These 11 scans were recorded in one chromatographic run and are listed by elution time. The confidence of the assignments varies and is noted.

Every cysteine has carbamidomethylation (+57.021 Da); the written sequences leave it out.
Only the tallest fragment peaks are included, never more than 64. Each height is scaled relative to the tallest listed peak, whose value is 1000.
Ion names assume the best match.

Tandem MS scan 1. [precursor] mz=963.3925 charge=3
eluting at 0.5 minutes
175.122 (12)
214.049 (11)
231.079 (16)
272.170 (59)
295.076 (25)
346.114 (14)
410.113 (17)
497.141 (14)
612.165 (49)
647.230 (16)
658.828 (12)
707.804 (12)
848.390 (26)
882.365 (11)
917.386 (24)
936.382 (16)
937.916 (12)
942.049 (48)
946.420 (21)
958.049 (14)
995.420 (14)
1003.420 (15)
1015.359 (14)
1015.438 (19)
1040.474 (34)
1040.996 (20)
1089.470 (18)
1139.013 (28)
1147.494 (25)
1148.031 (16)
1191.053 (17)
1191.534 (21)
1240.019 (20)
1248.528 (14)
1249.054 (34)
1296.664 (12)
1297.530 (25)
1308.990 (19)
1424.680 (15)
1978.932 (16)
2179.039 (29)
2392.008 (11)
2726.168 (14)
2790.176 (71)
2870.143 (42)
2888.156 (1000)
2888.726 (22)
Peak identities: 175.122 = y1 | 272.170 = y2 | 848.390 = y7 | 707.804 = y11²⁺ | 995.420 = y17²⁺ | 1089.470 = y19²⁺ | 1139.013 = y20²⁺ | 2392.008 = y21 | 1240.019 = y22²⁺ | 1297.530 = y23²⁺ | 295.076 = b2 | 497.141 = b4 | 612.165 = b5 | 1308.990 = b23²⁺ | 658.828 = y11-H3PO4²⁺ | 946.420 = y17-H3PO4²⁺ | 1978.932 = y18-H3PO4 | 1040.474 = y19-H3PO4²⁺ | 2179.039 = y20-H3PO4 | 1191.053 = y22-H3PO4²⁺ | 1248.528 = y23-H3PO4²⁺ | 231.079 = b2-CH4SO | 647.230 = b6-CH4SO | 942.049 = prec-CH4SO³⁺
Suggested sequence: M(+15.99)M(+15.99)DSDVTSGQGAFDRKDS(+79.97)FGNEEPR
ID confidence: 0.90

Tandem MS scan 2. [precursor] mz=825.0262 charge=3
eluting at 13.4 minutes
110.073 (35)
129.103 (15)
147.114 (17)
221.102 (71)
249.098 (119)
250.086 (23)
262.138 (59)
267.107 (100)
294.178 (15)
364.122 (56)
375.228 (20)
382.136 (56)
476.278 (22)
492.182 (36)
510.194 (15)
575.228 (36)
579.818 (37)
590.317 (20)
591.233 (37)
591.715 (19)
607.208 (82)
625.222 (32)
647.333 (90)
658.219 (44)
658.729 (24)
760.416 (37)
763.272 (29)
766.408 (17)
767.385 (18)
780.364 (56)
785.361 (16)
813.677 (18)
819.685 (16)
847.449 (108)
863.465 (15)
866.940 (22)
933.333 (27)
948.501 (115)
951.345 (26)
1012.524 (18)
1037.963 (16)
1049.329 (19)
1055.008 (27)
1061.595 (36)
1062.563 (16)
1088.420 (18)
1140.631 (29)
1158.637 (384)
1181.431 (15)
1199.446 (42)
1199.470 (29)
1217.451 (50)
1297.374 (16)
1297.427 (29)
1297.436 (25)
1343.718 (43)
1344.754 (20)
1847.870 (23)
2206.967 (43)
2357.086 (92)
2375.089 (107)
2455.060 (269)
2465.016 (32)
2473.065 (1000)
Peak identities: 147.114 = y1 | 262.138 = y2 | 375.228 = y3 | 476.278 = y4 | 590.317 = y5 | 647.333 = y6 | 760.416 = y7 | 847.449 = y8 | 948.501 = y9 | 1061.595 = y10 | 1158.637 = y11 | 579.818 = y11²⁺ | 1343.718 = y13 | 2206.967 = y20 | 267.107 = b2 | 382.136 = b3 | 510.194 = b4 | 625.222 = b5 | 658.219 = b11²⁺ | 129.103 = y1-H2O | 1140.631 = y11-H2O | 1037.963 = y19-NH3²⁺ | 1055.008 = y20-H3PO4²⁺ | 249.098 = b2-H2O | 364.122 = b3-H2O | 492.182 = b4-H2O | 607.208 = b5-H2O | 1217.451 = b11-H3PO4 | 1297.427 = b11-H2O | 2473.065 = prec | 110.073 = immonium H
Suggested sequence: EHDQDS(+79.97)SNHGQPLTSLGNTIDK
ID confidence: 0.55
Alternative assignments: EHDQDSS(+79.97)NHGQPLTSLGNTIDK (prob. 0.40)

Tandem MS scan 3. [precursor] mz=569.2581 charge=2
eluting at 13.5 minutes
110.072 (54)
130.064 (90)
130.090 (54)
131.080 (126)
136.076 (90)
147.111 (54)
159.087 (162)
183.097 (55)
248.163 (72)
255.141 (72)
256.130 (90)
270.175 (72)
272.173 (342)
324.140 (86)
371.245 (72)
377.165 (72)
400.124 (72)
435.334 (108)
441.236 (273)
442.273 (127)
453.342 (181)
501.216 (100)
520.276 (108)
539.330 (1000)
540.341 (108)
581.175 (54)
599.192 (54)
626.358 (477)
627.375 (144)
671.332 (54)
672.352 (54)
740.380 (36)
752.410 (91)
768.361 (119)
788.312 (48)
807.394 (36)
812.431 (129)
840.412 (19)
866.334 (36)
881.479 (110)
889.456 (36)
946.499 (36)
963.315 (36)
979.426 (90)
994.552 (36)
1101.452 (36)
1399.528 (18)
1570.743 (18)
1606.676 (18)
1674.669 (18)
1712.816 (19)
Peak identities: 272.173 = y2 | 371.245 = y3 | 442.273 = y4 | 539.330 = y5 | 626.358 = y6 | 812.431 = y7 | 979.426 = y8 | 599.192 = b5 | 866.334 = b8 | 255.141 = y2-NH3 | 881.479 = y8-H3PO4 | 441.236 = y8-H3PO4²⁺ | 501.216 = b5-H3PO4 | 581.175 = b5-H2O | 768.361 = b8-H3PO4 | 131.080 = a2 | 520.276 = prec-H3PO4²⁺
Suggested sequence: SAS(+79.97)WSPAVPR
ID confidence: 0.95

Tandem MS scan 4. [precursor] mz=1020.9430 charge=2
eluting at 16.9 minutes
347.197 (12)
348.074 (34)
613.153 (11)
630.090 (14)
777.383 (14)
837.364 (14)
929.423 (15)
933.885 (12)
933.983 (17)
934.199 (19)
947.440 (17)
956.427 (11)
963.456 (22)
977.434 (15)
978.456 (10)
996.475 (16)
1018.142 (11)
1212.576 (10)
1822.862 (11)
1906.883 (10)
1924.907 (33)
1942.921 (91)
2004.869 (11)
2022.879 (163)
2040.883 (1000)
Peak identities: 347.197 = y3 | 777.383 = y7 | 956.427 = y17²⁺ | 996.475 = b9 | 933.885 = b17²⁺ | 947.440 = y9-H3PO4 | 1212.576 = y11-H3PO4 | 978.456 = b9-H2O | 2040.883 = prec
Suggested sequence: ETNDSLAHKTS(+79.97)ETAEATR
ID confidence: 0.60
Alternative assignments: ETNDSLAHKT(+79.97)SETAEATR (prob. 0.25)

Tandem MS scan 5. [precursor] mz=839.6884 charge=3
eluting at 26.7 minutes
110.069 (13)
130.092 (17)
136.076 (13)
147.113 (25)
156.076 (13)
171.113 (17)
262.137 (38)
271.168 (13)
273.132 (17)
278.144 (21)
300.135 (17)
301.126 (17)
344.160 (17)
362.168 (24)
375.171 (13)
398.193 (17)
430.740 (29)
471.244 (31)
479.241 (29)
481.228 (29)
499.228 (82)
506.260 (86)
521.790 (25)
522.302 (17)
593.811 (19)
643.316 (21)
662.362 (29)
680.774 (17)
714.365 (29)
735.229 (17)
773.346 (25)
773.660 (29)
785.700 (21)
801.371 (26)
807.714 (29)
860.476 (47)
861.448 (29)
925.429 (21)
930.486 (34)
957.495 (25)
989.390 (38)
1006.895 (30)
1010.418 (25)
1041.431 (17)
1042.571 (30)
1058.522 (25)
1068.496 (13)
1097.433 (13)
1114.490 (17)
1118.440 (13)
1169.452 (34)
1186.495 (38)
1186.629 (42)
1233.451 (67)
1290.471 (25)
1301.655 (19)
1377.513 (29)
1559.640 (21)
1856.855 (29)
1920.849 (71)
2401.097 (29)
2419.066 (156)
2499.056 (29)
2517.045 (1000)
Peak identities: 147.113 = y1 | 262.137 = y2 | 506.260 = y4 | 662.362 = y5 | 860.476 = y7 | 430.740 = y7²⁺ | 362.168 = b3 | 499.228 = b4 | 989.390 = b8 | 1118.440 = b9 | 1233.451 = b10 | 1290.471 = b11 | 1377.513 = b12 | 1010.418 = y8-NH3 | 1042.571 = y9-H3PO4 | 521.790 = y9-H3PO4²⁺ | 1186.629 = y11-H3PO4 | 593.811 = y11-H3PO4²⁺ | 1301.655 = y12-H3PO4 | 1920.849 = y17-H3PO4 | 344.160 = b3-H2O | 481.228 = b4-H2O | 1169.452 = b10-CH4SO | 1559.640 = b14-H3PO4 | 171.113 = a2 | 2517.045 = prec | 735.229 = int PMM(+15.99)DED | 110.069 = immonium H | 136.076 = immonium Y
Suggested sequence: TPYHPMM(+15.99)DEDGSLS(+79.97)PTRPFDK
ID confidence: 0.55
Alternative assignments: TPYHPM(+15.99)MDEDGSLS(+79.97)PTRPFDK (prob. 0.40)

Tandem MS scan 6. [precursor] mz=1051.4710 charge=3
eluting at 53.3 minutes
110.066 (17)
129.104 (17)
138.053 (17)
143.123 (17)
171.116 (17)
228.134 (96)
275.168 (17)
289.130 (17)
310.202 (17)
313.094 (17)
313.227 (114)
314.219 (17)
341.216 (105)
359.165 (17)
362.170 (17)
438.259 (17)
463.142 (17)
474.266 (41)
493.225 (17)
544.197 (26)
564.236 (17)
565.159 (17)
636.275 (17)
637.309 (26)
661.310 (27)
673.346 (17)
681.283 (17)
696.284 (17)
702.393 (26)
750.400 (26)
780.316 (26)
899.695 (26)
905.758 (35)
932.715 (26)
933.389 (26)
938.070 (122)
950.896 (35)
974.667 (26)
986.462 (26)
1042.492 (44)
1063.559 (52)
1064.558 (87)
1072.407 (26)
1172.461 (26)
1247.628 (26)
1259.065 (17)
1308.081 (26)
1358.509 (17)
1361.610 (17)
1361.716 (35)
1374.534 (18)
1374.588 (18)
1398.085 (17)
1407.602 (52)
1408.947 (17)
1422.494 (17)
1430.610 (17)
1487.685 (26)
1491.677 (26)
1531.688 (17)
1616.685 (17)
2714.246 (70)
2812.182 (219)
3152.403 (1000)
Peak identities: 275.168 = y3 | 474.266 = y5 | 750.400 = y7 | 1063.559 = y11 | 1361.716 = y14 | 2812.182 = y27 | 1491.677 = y29²⁺ | 171.116 = b2 | 228.134 = b3 | 341.216 = b4 | 2714.246 = y27-H3PO4 | 1398.085 = y27-NH3²⁺ | 1430.610 = b28-H2O²⁺ | 3152.403 = prec
Suggested sequence: AVGLPTDDDM(+15.99)GNS(+79.97)EVGHNALGAGQIYAQGAK
ID confidence: 0.55
Alternative assignments: AVGLPT(+79.97)DDDM(+15.99)GNSEVGHNALGAGQIYAQGAK (prob. 0.35)

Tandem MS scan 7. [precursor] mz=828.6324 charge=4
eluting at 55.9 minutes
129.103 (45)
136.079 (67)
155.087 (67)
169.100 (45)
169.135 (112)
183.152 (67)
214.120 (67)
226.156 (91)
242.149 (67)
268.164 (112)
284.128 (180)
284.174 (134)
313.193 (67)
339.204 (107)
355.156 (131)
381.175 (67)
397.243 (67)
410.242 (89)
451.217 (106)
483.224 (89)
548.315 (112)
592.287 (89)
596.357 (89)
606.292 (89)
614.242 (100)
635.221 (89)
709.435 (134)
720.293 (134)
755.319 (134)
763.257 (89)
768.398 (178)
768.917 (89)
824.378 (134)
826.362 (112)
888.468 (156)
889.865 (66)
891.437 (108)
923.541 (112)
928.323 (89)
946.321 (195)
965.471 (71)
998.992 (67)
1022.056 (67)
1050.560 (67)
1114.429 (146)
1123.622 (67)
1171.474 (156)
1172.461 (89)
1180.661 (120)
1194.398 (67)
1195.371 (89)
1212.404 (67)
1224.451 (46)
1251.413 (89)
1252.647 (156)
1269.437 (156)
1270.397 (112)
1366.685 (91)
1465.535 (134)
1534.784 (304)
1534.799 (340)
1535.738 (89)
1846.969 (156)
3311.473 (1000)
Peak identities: 284.174 = y2 | 596.357 = y5 | 709.435 = y6 | 923.541 = y8 | 1123.622 = y10 | 1366.685 = y13 | 1534.784 = y15 | 888.468 = y18²⁺ | 1846.969 = y19 | 1022.056 = y21²⁺ | 1050.560 = y22²⁺ | 763.257 = b6 | 1212.404 = b11 | 1269.437 = b12 | 635.221 = b12²⁺ | 1465.535 = b14 | 129.103 = y1-H2O | 946.321 = b9-H3PO4 | 1114.429 = b11-H3PO4 | 1194.398 = b11-H2O | 1251.413 = b12-H2O | 755.319 = b16-H3PO4²⁺ | 824.378 = prec-NH3⁴⁺ | 214.120 = int AAA | 242.149 = int VAA | 284.128 = int PAD | 339.204 = int PVAA | 410.242 = int PVAAA | 483.224 = int PADAGA
Suggested sequence: EHHDDEGGS(+79.97)PAGPVAAAVPADAGAEVDLAQLHK
ID confidence: 0.90

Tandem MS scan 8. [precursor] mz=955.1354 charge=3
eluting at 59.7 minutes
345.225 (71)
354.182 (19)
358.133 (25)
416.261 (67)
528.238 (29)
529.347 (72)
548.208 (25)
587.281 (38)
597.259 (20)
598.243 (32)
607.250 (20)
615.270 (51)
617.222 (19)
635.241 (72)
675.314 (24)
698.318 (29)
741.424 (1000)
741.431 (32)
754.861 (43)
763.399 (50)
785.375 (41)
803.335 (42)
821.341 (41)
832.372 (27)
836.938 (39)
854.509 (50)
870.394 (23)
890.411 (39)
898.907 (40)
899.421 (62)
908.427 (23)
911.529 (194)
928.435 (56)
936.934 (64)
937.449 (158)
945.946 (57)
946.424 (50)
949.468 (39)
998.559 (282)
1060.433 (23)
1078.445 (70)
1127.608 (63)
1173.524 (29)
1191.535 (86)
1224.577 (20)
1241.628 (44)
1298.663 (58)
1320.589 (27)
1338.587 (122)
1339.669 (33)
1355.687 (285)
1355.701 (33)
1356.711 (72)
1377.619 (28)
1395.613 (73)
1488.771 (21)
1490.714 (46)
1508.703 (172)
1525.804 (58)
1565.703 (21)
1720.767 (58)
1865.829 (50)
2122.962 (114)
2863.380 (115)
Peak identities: 345.225 = y3 | 416.261 = y4 | 529.347 = y5 | 741.424 = y7 | 854.509 = y8 | 911.529 = y9 | 998.559 = y10 | 1127.608 = y11 | 1298.663 = y13 | 1355.687 = y14 | 1525.804 = y16 | 763.399 = y16²⁺ | 836.938 = y17²⁺ | 635.241 = b6 | 821.341 = b8 | 1078.445 = b10 | 1191.535 = b11 | 1338.587 = b12 | 1395.613 = b13 | 1508.703 = b14 | 1565.703 = b15 | 1865.829 = b18 | 2122.962 = b21 | 803.335 = b8-H2O | 1060.433 = b10-H2O | 1173.524 = b11-H2O | 1320.589 = b12-H2O | 1377.619 = b13-H2O | 607.250 = a6 | 949.468 = prec-NH3³⁺ | 2863.380 = prec | 358.133 = int GGNE | 548.208 = int PSS(+79.97)PV
Suggested sequence: SPSS(+79.97)PVSVEQLFGIGGNESGIPDIAGLR
ID confidence: 0.65
Alternative assignments: S(+79.97)PSSPVSVEQLFGIGGNESGIPDIAGLR (prob. 0.20); SPS(+79.97)SPVSVEQLFGIGGNESGIPDIAGLR (prob. 0.15)

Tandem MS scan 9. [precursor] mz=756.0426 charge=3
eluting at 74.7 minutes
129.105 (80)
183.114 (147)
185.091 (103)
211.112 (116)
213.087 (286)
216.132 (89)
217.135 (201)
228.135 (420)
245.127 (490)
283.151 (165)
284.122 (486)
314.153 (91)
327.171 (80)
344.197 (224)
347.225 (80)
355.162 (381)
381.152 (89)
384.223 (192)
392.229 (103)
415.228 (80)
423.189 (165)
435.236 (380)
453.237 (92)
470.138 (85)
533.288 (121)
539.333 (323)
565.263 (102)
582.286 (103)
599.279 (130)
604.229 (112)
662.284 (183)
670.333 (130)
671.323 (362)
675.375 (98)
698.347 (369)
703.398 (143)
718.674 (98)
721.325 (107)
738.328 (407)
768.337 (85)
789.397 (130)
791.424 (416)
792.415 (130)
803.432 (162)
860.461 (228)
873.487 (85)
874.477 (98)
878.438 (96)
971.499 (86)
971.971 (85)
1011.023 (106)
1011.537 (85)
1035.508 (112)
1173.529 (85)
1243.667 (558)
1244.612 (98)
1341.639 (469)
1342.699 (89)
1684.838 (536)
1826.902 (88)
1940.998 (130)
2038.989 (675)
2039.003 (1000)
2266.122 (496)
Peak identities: 347.225 = y3 | 791.424 = y7 | 1244.612 = y11 | 1341.639 = y12 | 671.323 = y12²⁺ | 1684.838 = y15 | 878.438 = y16²⁺ | 1826.902 = y17 | 2038.989 = y19 | 228.135 = b2 | 582.286 = b6 | 860.461 = y8-H3PO4 | 1243.667 = y12-H3PO4 | 1940.998 = y19-H3PO4 | 423.189 = b4-NH3 | 565.263 = b6-NH3 | 1011.537 = b20-H3PO4²⁺ | 2266.122 = prec | 284.122 = int PDA | 344.197 = int PFV | 355.162 = int PDAA | 384.223 = int PASK | 599.279 = int PDAAPF
Suggested sequence: LNPDAAPFVPASKS(+79.97)PFAESLK
ID confidence: 0.90
Alternative assignments: LNPDAAPFVPAS(+79.97)KSPFAESLK (prob. 0.05)

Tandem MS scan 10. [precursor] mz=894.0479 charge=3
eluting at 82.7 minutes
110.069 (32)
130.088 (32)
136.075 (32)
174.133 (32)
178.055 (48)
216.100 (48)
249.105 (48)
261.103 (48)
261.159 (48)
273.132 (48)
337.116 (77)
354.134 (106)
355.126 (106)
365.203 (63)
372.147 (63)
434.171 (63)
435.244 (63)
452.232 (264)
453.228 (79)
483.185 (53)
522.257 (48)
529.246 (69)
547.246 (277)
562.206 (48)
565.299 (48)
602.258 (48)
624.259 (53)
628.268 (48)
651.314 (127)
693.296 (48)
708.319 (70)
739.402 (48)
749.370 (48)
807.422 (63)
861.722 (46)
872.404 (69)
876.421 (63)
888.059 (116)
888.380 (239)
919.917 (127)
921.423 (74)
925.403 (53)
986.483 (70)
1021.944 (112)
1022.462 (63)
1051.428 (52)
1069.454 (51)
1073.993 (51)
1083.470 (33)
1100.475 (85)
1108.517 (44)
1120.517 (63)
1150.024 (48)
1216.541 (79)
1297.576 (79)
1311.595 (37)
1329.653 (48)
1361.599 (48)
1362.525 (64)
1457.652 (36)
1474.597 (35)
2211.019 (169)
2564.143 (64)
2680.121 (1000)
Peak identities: 435.244 = y3 | 651.314 = y5 | 1100.475 = y9 | 624.259 = y10²⁺ | 919.917 = y15²⁺ | 1021.944 = y17²⁺ | 2211.019 = y19 | 216.100 = b2 | 1069.454 = b10 | 372.147 = b4-H3PO4 | 1051.428 = b10-H2O | 1108.517 = b11-H3PO4 | 708.319 = b13-H2O²⁺ | 888.059 = prec-H2O³⁺ | 888.380 = prec-NH3³⁺ | 2680.121 = prec | 110.069 = immonium H | 136.075 = immonium Y
Suggested sequence: QSSS(+79.97)PAGFLNHLNM(+15.99)DNGYESM(+15.99)LR
ID confidence: 0.70
Alternative assignments: QSS(+79.97)SPAGFLNHLNM(+15.99)DNGYESM(+15.99)LR (prob. 0.20)

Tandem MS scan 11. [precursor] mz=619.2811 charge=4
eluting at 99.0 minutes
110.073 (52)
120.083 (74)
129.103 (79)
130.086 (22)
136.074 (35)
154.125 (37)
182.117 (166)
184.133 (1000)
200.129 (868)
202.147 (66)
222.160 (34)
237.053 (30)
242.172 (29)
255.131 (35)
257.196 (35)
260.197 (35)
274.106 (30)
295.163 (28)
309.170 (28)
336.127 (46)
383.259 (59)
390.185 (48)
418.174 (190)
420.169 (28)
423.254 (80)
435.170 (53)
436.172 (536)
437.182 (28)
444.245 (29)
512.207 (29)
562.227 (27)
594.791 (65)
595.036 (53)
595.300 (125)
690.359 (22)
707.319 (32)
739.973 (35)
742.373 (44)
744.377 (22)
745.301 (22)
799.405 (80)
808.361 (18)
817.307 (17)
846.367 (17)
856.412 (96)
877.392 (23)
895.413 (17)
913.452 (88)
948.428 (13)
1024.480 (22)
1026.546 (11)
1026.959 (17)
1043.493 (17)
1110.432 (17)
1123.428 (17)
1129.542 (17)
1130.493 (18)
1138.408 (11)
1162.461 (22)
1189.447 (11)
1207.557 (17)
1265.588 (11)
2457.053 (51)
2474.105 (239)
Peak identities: 260.197 = y2 | 423.254 = y3 | 595.300 = y5 | 742.373 = y6 | 799.405 = y7 | 856.412 = y8 | 913.452 = y9 | 808.361 = y16²⁺ | 739.973 = y22³⁺ | 257.196 = b2 | 129.103 = b2²⁺ | 130.086 = y1-NH3 | 895.413 = y9-H2O | 1024.480 = y10-H2O | 594.791 = prec-H3PO4⁴⁺ | 110.073 = immonium H | 120.083 = immonium F | 136.074 = immonium Y
Suggested sequence: KKPS(+79.97)GGSHGGKDESEGGGFGDYLK
ID confidence: 0.45
Alternative assignments: KKPSGGS(+79.97)HGGKDESEGGGFGDYLK (prob. 0.40)

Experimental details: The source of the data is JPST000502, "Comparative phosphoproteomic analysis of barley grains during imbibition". Recorded for this sample: organism: Hordeum vulgare; strain: Golden Promise; material: embryo; extract: phosphopeptide enrichment (HAMMOC, titania). The proteins had been digested by trypsin. Acquisition was done on TripleTOF 5600.